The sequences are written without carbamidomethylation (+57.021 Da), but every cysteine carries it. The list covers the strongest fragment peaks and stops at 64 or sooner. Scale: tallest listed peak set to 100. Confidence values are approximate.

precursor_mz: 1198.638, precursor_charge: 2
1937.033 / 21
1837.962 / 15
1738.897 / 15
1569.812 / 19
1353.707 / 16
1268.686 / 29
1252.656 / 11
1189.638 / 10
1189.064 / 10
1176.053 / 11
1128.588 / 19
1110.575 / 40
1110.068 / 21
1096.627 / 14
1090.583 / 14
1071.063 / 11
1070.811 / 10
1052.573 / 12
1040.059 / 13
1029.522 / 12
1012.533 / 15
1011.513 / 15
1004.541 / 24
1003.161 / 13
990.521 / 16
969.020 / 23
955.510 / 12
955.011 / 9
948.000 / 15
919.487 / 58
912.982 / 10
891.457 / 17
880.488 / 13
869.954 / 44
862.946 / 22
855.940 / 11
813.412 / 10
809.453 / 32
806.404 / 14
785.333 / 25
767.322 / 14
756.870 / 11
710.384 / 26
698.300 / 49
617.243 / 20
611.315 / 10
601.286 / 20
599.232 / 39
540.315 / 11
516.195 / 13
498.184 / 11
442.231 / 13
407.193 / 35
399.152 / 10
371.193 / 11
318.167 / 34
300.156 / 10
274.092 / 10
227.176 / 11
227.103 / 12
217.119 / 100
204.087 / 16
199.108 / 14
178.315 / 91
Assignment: LIGQQSTVSDVPRDLEVVAATPT
Match probability: 99%
Close rivals: nothing close
Mods: none
Theoretical neutral mass: 2395.2595 Da
Share of listed intensity explained: 49%
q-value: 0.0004
Protein match: Fibronectin (FN1, P02751)
Position in protein: 1531-1553
Termini: one end was not made by the enzyme
Residues the ladder does not order: G3-Q5, S6-V8, S9-D10, P12-E16, P22-T23
Identified fragments:
1937.033 / 21 = b18
1837.962 / 15 = b17
1738.897 / 15 = b16
1569.812 / 19 = y15
1353.707 / 16 = unassigned
1268.686 / 29 = y12
1252.656 / 11 = unassigned
1189.638 / 10 = parent-H2O^2
1189.064 / 10 = unassigned
1176.053 / 11 = unassigned
1128.588 / 19 = b11
1110.575 / 40 = b11-H2O
1110.068 / 21 = unassigned
1096.627 / 14 = unassigned
1090.583 / 14 = b21^2
1071.063 / 11 = unassigned
1070.811 / 10 = unassigned
1052.573 / 12 = unassigned
1040.059 / 13 = b20^2
1029.522 / 12 = b10
1012.533 / 15 = unassigned
1011.513 / 15 = b10-H2O
1004.541 / 24 = b19^2
1003.161 / 13 = unassigned
990.521 / 16 = unassigned
969.020 / 23 = b18^2
955.510 / 12 = unassigned
955.011 / 9 = unassigned
948.000 / 15 = unassigned
919.487 / 58 = b17^2
912.982 / 10 = unassigned
891.457 / 17 = unassigned
880.488 / 13 = unassigned
869.954 / 44 = b16^2
862.946 / 22 = unassigned
855.940 / 11 = unassigned
813.412 / 10 = unassigned
809.453 / 32 = b8-H2O
806.404 / 14 = unassigned
785.333 / 25 = unassigned
767.322 / 14 = unassigned
756.870 / 11 = unassigned
710.384 / 26 = b7-H2O
698.300 / 49 = unassigned
617.243 / 20 = unassigned
611.315 / 10 = int(PRDLE)
601.286 / 20 = unassigned
599.232 / 39 = unassigned
540.315 / 11 = b5
516.195 / 13 = unassigned
498.184 / 11 = unassigned
442.231 / 13 = y5-H2O
407.193 / 35 = unassigned
399.152 / 10 = unassigned
371.193 / 11 = y4-H2O
318.167 / 34 = y3
300.156 / 10 = y3-H2O
274.092 / 10 = unassigned
227.176 / 11 = b2
227.103 / 12 = unassigned
217.119 / 100 = y2
204.087 / 16 = unassigned
199.108 / 14 = y2-H2O
178.315 / 91 = unassigned

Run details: The material is from Homo sapiens. The protease here was chymotrypsin. Fragmented by HCD.